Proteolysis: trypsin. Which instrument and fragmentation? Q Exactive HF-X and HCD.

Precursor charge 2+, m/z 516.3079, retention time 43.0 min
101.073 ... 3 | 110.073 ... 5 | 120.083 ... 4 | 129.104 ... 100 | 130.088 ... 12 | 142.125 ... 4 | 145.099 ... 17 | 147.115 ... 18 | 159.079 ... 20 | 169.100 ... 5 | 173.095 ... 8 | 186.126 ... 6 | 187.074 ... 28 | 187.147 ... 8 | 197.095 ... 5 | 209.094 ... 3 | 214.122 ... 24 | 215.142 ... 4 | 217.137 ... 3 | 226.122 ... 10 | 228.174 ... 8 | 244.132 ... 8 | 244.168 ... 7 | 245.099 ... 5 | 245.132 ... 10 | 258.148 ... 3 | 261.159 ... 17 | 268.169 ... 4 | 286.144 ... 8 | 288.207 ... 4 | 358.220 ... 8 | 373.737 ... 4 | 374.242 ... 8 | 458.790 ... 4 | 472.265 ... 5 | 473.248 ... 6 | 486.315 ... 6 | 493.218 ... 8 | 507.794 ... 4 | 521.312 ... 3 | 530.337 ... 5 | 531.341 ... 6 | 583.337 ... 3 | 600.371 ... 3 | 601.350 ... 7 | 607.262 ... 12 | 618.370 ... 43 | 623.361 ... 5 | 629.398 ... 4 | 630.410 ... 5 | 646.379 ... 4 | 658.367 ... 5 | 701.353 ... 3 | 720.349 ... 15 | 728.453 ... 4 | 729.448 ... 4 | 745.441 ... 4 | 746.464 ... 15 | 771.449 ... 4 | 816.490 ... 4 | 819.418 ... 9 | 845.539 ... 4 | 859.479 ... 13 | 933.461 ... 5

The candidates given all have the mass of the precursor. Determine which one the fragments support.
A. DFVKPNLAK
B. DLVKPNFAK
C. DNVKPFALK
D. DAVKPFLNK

Chosen: D (DAVKPFLNK). b and y ions with a match: 3 for A, 2 for B, 3 for C and 13 for D.

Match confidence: high, 99%
What each peak is: 120.083 (imm. F); 129.104 (y1-H2O+); 130.088 (y1-NH3+); 147.115 (y1+); 159.079 (a2+); 187.074 (b2+); 244.132 (y2-NH3+); 258.148 (a3+); 261.159 (y2+); 286.144 (b3+); 358.220 (internal PFL); 373.737 (y6++); 374.242 (y3+); 458.790 (y8++); 472.265 (internal PFLN); 486.315 (internal KPFL); 507.794 (precursor-NH3++); 521.312 (y4+); 618.370 (y5+); 658.367 (b6+); 746.464 (y6+); 771.449 (b7+); 845.539 (y7+)